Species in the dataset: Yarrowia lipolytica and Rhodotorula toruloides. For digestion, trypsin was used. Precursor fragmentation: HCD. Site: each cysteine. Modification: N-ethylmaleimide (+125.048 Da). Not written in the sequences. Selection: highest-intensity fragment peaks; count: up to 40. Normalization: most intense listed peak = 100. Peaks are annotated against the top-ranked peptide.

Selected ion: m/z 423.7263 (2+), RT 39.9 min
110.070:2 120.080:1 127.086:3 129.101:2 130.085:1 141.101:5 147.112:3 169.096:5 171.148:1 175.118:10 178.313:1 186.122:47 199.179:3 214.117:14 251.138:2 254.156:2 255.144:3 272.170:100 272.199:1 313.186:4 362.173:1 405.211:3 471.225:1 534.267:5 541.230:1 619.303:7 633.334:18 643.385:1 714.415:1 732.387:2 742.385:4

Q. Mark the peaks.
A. {"175.118": "y1 +R", "272.170": "y2 +P", "534.267": "y4 +FD", "633.334": "y5 +V", "214.117": "b2 +NV", "313.186": "b3 +V", "255.144": "y2-NH3", "186.122": "a2", "362.173": "int. VFD", "120.080": "imm(F)"}

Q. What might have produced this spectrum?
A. NVVFDPR (0.90)

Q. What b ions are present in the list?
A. b2 and b3.

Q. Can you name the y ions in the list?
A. y1, y2, y4 and y5.

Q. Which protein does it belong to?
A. T-complex protein 1 subunit gamma (AAT19DRAFT_15715, A0A2T0A4M0, Rhodotorula toruloides), residues 398 to 404 (shared; other genes: 5).